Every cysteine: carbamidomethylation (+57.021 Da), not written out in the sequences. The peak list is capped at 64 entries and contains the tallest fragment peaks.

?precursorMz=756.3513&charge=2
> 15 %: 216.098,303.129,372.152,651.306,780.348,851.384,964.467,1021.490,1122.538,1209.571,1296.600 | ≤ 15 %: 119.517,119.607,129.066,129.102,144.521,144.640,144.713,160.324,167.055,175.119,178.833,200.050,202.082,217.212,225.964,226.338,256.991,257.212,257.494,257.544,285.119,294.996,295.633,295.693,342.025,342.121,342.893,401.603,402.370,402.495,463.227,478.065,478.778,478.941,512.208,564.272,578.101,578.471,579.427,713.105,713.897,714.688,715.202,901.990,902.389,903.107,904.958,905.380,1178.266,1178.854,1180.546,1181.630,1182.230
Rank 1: TNSSTGIAESTNSSR
Reliability: 0.99
Modified residues: none
Explained intensity: 56%
Source protein: Cyclin-dependent protein kinase regulator (A0A0F7SVN9)
Protein positions: 163-177
Order not shown by the fragments: T1-N2, N12-S14
Assigned peaks: y1 (175.119), int. NS (202.082), b2 (216.098), b3-H2O (285.119), b3 (303.129), b4-H2O (372.152), y4 (463.227), y5 (564.272), y6 (651.306), y7 (780.348), y8 (851.384), y9 (964.467), y10 (1021.490), y11 (1122.538), y12 (1209.571), y13 (1296.600)

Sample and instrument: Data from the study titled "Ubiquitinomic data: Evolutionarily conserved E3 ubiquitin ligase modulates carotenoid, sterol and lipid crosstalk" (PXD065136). Origin (species): Phaffia rhodozyma. Recorded for this sample: strain: CBS 6938; genotype: wild type; material: cells; time: 12 h culture; extract: K-ε-GG ubiquitin remnant peptide enrichment. Proteolytic enzyme: trypsin. Data were collected with HCD fragmentation on Q Exactive HF-X.